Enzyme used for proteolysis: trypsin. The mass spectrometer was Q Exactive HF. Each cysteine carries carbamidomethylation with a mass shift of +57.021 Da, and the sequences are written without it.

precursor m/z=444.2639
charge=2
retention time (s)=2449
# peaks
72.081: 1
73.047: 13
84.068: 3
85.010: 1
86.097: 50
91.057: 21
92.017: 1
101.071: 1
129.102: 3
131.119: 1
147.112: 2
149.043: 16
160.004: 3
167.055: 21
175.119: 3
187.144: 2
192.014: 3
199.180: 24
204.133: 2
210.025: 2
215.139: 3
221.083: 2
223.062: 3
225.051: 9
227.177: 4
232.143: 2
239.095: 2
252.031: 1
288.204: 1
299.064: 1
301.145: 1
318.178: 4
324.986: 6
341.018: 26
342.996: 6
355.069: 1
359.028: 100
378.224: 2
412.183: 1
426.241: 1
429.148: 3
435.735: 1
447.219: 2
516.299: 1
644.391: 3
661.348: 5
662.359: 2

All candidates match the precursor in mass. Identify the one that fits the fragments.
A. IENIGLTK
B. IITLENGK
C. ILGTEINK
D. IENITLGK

Answer: B
b and y ions that find a matching peak: 1 for A, 6 for B, 3 for C and 2 for D.

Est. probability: 99%
Labelled peaks:
86.097,immonium L/I
129.102,y1-H2O
147.112,y1
199.180,a2
204.133,y2
227.177,b2
301.145,y3-NH3
318.178,y3
447.219,y4
661.348,y6